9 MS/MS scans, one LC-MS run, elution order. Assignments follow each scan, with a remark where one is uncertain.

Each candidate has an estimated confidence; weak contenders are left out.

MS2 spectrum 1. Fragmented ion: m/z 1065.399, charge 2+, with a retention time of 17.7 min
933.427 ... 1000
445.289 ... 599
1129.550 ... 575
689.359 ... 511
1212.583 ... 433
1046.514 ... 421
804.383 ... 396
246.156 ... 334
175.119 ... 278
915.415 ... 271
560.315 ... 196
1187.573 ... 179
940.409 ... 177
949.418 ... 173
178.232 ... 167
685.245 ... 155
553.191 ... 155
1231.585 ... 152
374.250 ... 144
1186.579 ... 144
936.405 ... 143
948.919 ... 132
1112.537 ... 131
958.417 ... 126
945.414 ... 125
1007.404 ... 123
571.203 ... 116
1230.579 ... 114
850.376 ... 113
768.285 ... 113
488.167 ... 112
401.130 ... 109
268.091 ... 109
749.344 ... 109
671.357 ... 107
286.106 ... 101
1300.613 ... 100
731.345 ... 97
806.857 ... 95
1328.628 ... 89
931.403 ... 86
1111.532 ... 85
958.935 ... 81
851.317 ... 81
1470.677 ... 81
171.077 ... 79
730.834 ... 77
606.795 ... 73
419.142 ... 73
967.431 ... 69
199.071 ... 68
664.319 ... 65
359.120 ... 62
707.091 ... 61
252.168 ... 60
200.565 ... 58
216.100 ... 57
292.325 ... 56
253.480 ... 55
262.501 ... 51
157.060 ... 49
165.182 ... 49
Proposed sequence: ESSDS[+79.9663]TNTT[+79.9663]IEDEDAKAR with an M+1 precursor (confidence 55%); alternatively ESSDST[+79.9663]NTT[+79.9663]IEDEDAKAR with an M+1 precursor (confidence 30%)
Protein match: Calcium/calmodulin-dependent protein kinase type II subunit beta (Camk2b, P28652)
Location: 393-410
Peak identities for the first candidate:
- 175.119: y(1)
- 246.156: y(2)
- 374.250: y(3)
- 445.289: y(4)
- 560.315: y(5)
- 689.359: y(6)
- 804.383: y(7)
- 933.427: y(8)
- 1046.514: y(9)
- 419.142: b(4)
- 915.415: y(8)-H2O
- 1129.550: y(10)-H3PO4
- 199.071: b(2)-H2O
- 286.106: b(3)-H2O
- 401.130: b(4)-H2O
- 488.167: b(5)-H3PO4
- 216.100: int(TN)

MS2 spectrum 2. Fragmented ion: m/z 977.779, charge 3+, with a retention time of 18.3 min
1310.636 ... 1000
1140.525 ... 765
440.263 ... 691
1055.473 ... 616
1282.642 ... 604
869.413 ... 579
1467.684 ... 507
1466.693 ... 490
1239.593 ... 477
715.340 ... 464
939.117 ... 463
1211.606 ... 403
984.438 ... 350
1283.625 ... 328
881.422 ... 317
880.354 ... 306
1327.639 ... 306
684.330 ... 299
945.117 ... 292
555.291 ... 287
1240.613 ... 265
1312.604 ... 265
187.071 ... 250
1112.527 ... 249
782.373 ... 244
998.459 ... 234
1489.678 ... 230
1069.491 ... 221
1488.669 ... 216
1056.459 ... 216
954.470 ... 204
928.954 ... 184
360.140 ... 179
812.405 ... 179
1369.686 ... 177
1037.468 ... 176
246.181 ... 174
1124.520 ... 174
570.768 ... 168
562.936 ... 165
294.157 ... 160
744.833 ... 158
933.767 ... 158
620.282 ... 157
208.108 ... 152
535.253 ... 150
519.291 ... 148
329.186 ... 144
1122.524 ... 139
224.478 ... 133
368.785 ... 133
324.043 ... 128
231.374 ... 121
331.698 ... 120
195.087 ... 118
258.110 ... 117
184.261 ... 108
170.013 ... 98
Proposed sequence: none found

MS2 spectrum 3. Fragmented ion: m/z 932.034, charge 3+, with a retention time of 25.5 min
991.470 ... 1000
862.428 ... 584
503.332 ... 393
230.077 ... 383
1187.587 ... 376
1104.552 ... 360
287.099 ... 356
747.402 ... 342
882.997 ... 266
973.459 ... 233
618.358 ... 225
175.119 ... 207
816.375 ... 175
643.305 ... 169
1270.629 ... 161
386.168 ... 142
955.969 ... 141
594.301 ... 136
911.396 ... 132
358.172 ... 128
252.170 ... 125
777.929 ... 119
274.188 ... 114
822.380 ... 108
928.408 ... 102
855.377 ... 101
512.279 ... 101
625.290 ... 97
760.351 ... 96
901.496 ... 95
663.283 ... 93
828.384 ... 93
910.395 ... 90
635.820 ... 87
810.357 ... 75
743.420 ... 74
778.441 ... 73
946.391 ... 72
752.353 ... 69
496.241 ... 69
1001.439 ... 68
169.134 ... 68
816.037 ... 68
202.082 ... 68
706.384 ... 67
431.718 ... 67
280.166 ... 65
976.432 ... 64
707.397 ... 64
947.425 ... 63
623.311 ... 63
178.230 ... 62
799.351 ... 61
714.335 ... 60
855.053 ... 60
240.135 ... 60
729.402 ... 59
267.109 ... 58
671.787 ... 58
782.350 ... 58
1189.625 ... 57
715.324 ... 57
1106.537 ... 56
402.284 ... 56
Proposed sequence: NDGVKESS[+79.9663]ES[+79.9663]TNTT[+79.9663]IEDEDTKVR (confidence 20%); alternatively NDGVKES[+79.9663]SES[+79.9663]TNTT[+79.9663]IEDEDTKVR (confidence 20%); alternatively NDGVKESS[+79.9663]EST[+79.9663]NTT[+79.9663]IEDEDTKVR (confidence 15%); alternatively NDGVKES[+79.9663]SEST[+79.9663]NTT[+79.9663]IEDEDTKVR (confidence 10%)
Peak identities for the first candidate:
- 175.119: y(1)
- 274.188: y(2)
- 402.284: y(3)
- 503.332: y(4)
- 252.170: y(4)^2
- 618.358: y(5)
- 747.402: y(6)
- 862.428: y(7)
- 431.718: y(7)^2
- 991.470: y(8)
- 496.241: y(8)^2
- 1104.552: y(9)
- 230.077: b(2)
- 287.099: b(3)
- 386.168: b(4)
- 643.305: b(6)
- 973.459: y(8)-H2O
- 1187.587: y(10)-H3PO4
- 594.301: y(10)-H3PO4^2
- 625.290: b(6)-H2O
- 928.408: b(9)-H3PO4
- 202.082: a(2)
- 358.172: a(4)

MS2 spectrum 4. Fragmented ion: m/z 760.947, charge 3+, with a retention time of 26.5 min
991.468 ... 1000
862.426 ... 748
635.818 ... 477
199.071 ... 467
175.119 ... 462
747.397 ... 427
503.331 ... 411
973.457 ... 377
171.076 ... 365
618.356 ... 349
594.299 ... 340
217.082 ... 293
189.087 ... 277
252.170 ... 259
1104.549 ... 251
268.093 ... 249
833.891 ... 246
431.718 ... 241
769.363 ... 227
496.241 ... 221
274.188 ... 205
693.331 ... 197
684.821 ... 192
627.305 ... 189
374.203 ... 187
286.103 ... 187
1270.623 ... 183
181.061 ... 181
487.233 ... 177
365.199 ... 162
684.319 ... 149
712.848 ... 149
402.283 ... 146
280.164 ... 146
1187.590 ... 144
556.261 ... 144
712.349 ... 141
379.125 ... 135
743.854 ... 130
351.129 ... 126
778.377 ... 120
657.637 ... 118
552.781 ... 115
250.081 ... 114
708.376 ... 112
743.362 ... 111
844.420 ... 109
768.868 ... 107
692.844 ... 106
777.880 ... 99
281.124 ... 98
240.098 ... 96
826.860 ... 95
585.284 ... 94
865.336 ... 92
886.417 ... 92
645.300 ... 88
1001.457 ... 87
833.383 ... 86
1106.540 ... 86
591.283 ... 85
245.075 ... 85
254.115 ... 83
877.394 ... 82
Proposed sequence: ESSES[+79.9663]T[+79.9663]NTT[+79.9663]IEDEDTKVR (confidence 35%); alternatively ESS[+79.9663]ES[+79.9663]TNTT[+79.9663]IEDEDTKVR (confidence 20%); alternatively ESS[+79.9663]EST[+79.9663]NTT[+79.9663]IEDEDTKVR (confidence 15%); alternatively ES[+79.9663]SES[+79.9663]TNTT[+79.9663]IEDEDTKVR (confidence 10%)
Peak identities for the first candidate:
- 175.119: y(1)
- 274.188: y(2)
- 402.283: y(3)
- 503.331: y(4)
- 252.170: y(4)^2
- 618.356: y(5)
- 747.397: y(6)
- 374.203: y(6)^2
- 862.426: y(7)
- 431.718: y(7)^2
- 991.468: y(8)
- 496.241: y(8)^2
- 1104.549: y(9)
- 552.781: y(9)^2
- 217.082: b(2)
- 365.199: y(6)-H2O^2
- 844.420: y(7)-H2O
- 973.457: y(8)-H2O
- 487.233: y(8)-H2O^2
- 1187.590: y(10)-H3PO4
- 594.299: y(10)-H3PO4^2
- 199.071: b(2)-H2O
- 286.103: b(3)-H2O
- 189.087: a(2)
- 245.075: int(ED)

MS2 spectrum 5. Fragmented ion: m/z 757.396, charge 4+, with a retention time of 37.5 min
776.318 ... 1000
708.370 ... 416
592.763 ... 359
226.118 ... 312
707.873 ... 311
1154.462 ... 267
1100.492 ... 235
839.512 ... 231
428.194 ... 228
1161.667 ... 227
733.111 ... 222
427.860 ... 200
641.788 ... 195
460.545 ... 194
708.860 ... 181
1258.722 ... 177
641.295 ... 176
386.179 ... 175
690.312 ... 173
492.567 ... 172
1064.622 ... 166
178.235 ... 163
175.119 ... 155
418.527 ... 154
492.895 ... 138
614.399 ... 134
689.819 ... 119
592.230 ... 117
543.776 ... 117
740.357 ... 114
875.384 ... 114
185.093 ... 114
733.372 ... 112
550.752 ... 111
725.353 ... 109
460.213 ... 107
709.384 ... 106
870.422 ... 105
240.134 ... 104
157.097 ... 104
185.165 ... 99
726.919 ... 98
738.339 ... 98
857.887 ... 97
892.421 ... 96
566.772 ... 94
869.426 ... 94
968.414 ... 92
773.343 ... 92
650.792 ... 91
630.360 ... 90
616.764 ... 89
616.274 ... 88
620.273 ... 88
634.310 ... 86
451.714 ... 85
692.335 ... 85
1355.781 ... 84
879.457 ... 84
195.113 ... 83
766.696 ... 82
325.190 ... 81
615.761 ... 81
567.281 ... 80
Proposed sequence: VISHDRDS[+79.9663]PPPPPPPPPPPQPQPTLKR with an M+2 precursor (confidence 80%); alternatively VIS[+79.9663]HDRDSPPPPPPPPPPPQPQPTLKR with an M+2 precursor (confidence 15%)
Protein match: Protein virilizer homolog (Virma, A2AIV2)
Location: 131-157
Peak identities for the first candidate:
- 175.119: y(1)
- 614.399: y(5)
- 839.512: y(7)
- 1064.622: y(9)
- 1161.667: y(10)
- 1258.722: y(11)
- 1355.781: y(12)
- 726.919: y(13)^2
- 708.370: b(6)
- 592.763: b(10)^2
- 641.295: b(11)^2
- 427.860: b(11)^3
- 689.819: b(12)^2
- 460.213: b(12)^3
- 738.339: b(13)^2
- 492.567: b(13)^3
- 870.422: b(24)^3
- 892.421: b(8)-H3PO4
- 543.776: b(10)-H3PO4^2
- 185.165: a(2)
- 428.194: b(11)^3 M+1
- 460.545: b(12)^3 M+1

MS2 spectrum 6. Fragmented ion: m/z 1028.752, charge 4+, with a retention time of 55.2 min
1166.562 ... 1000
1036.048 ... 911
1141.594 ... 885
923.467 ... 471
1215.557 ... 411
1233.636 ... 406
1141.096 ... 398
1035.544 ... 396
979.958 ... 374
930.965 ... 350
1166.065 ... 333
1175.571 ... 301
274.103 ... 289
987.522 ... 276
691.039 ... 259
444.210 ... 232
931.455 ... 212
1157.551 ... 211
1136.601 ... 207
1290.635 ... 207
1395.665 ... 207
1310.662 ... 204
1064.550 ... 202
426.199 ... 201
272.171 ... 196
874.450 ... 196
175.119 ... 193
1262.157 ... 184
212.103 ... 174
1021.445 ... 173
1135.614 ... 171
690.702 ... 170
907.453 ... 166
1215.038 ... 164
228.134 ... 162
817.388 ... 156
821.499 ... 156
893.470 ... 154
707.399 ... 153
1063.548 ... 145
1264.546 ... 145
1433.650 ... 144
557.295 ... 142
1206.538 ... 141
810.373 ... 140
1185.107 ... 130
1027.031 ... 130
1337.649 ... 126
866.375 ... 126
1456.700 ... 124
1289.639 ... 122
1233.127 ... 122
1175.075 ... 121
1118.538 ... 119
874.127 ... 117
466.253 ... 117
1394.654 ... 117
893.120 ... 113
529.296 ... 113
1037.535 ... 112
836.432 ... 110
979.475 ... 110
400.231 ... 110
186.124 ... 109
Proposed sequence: GAVIRQNS[+79.9663]DPTSEGPGPSPNPPSWVRPDNEAPPKVPQR with an M+1 precursor (confidence 80%); alternatively GAVIRQNSDPT[+79.9663]SEGPGPSPNPPSWVRPDN[+0.9840]EAPPKVPQR (confidence 5%)
Protein match: Misshapen-like kinase 1 (Mink1, Q9JM52)
Location: 637-674
Peak identities for the first candidate:
- 175.119: y(1)
- 400.231: y(3)
- 821.499: y(7)
- 1135.614: y(10)
- 1035.544: y(18)^2
- 690.702: y(18)^3
- 1141.096: y(20)^2
- 1233.127: y(22)^2
- 228.134: b(3)
- 1021.445: b(9)
- 1027.031: y(18)-NH3^2
- 923.467: b(9)-H3PO4
- 1337.649: b(13)-H3PO4
- 1394.654: b(14)-H3PO4
- 212.103: int(GPG)
- 274.103: int(SEG)
- 691.039: y(18)^3 M+1
- 1036.048: y(18)^2 M+1
- 1141.594: y(20)^2 M+1
- 1233.636: y(22)^2 M+1
- 1395.665: b(14)-H3PO4 M+1

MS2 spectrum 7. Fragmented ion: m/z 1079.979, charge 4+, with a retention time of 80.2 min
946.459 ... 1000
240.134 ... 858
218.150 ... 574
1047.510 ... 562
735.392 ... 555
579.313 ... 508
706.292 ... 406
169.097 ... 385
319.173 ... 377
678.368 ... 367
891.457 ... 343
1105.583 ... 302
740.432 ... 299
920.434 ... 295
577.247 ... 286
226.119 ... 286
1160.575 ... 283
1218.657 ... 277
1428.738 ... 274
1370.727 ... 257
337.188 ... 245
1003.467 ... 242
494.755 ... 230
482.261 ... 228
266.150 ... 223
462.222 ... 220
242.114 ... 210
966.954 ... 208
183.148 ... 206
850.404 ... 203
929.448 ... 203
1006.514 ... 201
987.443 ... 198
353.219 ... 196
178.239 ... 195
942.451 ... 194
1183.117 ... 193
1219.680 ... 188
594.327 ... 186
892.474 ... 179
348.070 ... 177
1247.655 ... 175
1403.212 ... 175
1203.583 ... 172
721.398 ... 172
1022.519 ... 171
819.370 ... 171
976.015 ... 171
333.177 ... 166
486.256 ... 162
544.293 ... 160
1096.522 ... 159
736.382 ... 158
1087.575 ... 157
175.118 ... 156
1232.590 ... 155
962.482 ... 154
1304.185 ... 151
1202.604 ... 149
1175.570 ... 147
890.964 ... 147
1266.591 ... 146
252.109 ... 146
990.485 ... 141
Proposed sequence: not identified

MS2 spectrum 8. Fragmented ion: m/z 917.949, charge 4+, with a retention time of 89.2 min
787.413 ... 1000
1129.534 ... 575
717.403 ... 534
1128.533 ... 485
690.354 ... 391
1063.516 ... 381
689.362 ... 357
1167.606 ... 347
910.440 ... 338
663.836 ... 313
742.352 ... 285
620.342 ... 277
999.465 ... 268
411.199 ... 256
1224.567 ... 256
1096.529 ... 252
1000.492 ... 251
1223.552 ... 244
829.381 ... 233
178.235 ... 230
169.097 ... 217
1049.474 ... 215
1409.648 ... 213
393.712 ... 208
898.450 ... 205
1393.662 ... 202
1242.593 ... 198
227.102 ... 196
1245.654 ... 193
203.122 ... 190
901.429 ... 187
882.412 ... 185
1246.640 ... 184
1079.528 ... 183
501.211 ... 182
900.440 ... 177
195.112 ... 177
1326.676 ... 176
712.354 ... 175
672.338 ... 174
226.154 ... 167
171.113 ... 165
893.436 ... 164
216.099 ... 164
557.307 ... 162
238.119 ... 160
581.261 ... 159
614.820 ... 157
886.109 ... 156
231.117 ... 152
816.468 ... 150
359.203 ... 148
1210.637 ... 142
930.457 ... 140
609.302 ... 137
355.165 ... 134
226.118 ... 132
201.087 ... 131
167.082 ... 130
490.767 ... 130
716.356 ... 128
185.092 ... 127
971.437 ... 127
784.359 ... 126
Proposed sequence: no confident match

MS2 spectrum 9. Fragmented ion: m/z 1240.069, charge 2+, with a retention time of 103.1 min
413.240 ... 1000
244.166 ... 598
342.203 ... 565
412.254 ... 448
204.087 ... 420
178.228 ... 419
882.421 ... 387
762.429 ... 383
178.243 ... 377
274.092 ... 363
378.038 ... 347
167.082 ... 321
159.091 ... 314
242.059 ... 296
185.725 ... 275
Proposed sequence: EVLQEWPLT[+79.9663]T[+79.9663]VKRWAAS[+79.9663]PK (confidence 35%)
Peak identities:
- 244.166: y(2)
- 342.203: b(3)
- 882.421: b(7)
- 159.091: immonium W

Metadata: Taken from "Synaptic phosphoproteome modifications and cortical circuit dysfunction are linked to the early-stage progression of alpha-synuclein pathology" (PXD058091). Material from Mus musculus was analysed. The sample: strain: C57; material: sensorimotor cortex homogenate; treatment: monomeric alpha-synuclein (control); time: 3 months post-injection; extract: phosphopeptide enrichment (PolyMAC). Protein cleavage by trypsin. MS/MS on Orbitrap Fusion Lumos, fragmentation by HCD.